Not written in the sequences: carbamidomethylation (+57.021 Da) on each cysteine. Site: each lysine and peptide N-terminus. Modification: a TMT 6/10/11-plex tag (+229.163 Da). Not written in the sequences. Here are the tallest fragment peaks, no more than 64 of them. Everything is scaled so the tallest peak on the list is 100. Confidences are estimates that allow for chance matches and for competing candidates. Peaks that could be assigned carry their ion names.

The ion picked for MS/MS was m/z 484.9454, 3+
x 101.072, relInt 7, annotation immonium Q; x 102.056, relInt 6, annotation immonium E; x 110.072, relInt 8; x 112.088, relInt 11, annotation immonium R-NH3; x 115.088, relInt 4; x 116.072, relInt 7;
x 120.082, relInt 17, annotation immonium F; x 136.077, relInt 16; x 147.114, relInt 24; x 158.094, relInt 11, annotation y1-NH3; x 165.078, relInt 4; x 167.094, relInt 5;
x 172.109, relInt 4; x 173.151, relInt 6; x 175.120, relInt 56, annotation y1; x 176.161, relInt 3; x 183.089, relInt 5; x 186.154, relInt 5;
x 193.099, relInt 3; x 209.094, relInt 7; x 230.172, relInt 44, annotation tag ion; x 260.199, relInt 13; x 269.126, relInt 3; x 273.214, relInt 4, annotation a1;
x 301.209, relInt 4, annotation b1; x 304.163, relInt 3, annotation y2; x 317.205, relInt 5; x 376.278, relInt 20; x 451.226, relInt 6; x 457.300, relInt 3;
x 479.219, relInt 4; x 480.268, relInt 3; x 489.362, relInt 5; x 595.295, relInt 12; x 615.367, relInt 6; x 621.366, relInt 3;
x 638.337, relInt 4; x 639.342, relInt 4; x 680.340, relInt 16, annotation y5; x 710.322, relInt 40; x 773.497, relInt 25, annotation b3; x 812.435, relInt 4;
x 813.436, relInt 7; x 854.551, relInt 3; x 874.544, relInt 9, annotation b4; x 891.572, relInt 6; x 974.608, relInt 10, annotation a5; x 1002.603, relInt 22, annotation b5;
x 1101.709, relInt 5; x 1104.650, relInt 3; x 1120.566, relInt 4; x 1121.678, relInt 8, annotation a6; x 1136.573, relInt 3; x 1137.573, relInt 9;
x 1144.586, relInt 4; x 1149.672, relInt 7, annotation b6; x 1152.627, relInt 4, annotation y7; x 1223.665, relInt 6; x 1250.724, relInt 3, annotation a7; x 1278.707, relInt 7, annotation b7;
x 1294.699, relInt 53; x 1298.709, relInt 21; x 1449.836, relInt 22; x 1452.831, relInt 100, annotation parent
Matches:
  AKDTQFER	almost certain, 99%
PTMs: only the fixed ones | Monoisotopic mass: 1451.8138 Da | Error: +0.4 ppm | Share of listed intensity explained: 49% | Bond coverage: 6 of 7 | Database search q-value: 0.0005 | Protein's organism: Cupriavidus necator | Neutral mass: 1451.814 Da | Order taken from the database: K2-D3

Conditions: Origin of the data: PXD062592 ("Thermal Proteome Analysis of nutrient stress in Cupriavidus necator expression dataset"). Origin (species): Cupriavidus necator H16. Experimental condition: strain: H16; material: cells. The peptides result from digestion with trypsin. The instrument used was Q Exactive. Fragment m/z values are singly charged equivalents where a charge could be assigned, and as recorded otherwise.